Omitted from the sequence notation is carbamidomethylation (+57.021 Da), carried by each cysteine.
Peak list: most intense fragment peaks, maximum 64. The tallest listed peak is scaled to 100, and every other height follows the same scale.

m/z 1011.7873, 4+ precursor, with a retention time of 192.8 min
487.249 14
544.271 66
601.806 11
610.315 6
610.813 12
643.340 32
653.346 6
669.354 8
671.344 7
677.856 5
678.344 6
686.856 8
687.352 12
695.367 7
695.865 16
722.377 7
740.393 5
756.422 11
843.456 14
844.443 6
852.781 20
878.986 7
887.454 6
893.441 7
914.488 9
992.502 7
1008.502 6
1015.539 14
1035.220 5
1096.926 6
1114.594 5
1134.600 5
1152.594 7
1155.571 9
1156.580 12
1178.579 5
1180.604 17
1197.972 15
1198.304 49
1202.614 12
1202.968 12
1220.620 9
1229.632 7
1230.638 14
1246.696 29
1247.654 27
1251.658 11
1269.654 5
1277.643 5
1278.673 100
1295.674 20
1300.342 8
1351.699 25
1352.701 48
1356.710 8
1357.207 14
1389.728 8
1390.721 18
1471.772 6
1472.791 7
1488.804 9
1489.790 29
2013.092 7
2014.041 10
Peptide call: VLNGLKETYNSLGVPVGSTVQAIQAM(ox)KDVTASLVGPDAGK
Assignment confidence: 90%
Modifications: oxidation on M26
Formula: C176H295N47O59S
Precursor mass error: -1.2 ppm
Share of listed intensity explained: 46%
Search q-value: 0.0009
Observed mass: 4043.120 Da
Fragment annotation:
y26^2	1278.67
y6	544.27
y7	643.34
y26^3	852.78
y24^2	1180.60
y28^2 iso1	1357.21
y9	843.46
y5	487.25
y11	1015.54
b11-17	1202.61
b13-17^2 iso1	687.35
b11-17^2	601.81
y8	756.42
b14	1488.80
y10	914.49
b13-17^2	686.86
b13	1389.73
y28^2	1356.71
b13^2	695.37
y13	1229.63
b14-17	1471.77
b11^2	610.32
y12	1114.59
y26-18^2	1269.65
b33^3	1134.60

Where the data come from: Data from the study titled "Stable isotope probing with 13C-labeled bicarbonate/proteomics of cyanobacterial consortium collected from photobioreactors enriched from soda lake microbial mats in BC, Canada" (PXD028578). Source organism: Phormidium sp. OSCR. Sample conditions: material: cell pellet; treatment: 13C-bicarbonate (2% 13C); setting: stirred photobioreactor, 16:8 h light:dark. The proteins were cleaved with trypsin. Instrument used: Q Exactive. Fragmentation used: HCD.